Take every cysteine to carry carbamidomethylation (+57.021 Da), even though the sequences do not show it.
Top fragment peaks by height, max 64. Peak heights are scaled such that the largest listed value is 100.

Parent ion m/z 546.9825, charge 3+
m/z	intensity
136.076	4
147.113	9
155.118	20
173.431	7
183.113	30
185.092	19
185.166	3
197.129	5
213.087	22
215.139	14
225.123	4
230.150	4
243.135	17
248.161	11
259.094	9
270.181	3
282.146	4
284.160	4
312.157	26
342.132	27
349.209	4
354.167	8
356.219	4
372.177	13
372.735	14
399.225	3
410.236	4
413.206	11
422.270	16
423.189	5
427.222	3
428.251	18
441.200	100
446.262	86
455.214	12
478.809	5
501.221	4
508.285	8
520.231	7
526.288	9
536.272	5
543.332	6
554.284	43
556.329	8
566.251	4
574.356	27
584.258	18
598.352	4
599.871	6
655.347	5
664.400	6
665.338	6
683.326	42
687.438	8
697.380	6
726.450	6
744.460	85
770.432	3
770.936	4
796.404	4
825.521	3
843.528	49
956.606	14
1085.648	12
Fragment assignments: 147.113 -> y1; 248.161 -> y2; 349.209 -> y3; 446.262 -> y4; 574.356 -> y5; 687.438 -> y6; 744.460 -> y7; 372.735 -> y7(2+); 843.528 -> y8; 422.270 -> y8(2+); 956.606 -> y9; 478.809 -> y9(2+); 1085.648 -> y10; 543.332 -> y10(2+); 599.871 -> y11(2+); 664.400 -> y12(2+); 183.113 -> b2; 312.157 -> b3; 441.200 -> b4; 554.284 -> b5; 683.326 -> b6; 796.404 -> b7; 230.150 -> y2-H2O; 428.251 -> y4-H2O; 726.450 -> y7-H2O; 825.521 -> y8-H2O; 423.189 -> b4-H2O; 536.272 -> b5-H2O; 155.118 -> a2; 284.160 -> a3; 413.206 -> a4; 526.288 -> a5; 215.139 -> int(EI-CO); 225.123 -> int(EI-H2O); 243.135 -> int(EI); 259.094 -> int(EE); 270.181 -> int(IVG); 354.167 -> int(EEI-H2O); 356.219 -> int(IEI); 372.177 -> int(EEI); 399.225 -> int(EIVG); 501.221 -> int(EEIE)
Plausible peptides:
* [Delta:H(2)C(2)]-VGEEIEIVGIKPTTK (fairly high)
PTMs: an acetaldehyde adduct on the N-terminus
Monoisotopic mass: 1637.9240 Da
Bonds covered: 13 of 14
Source protein: Elongation factor Tu (tuf, Q8R603)
Location: 239-253
Protein's organism: Fusobacterium nucleatum
Precursor neutral mass: 1637.926 Da
Residues the ladder does not order: V1-G2

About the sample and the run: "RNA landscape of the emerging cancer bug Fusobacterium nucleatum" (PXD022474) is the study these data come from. The biological material was derived from Fusobacterium nucleatum subsp. nucleatum ATCC 23726. Protease used: trypsin. Setup: Orbitrap Fusion, HCD.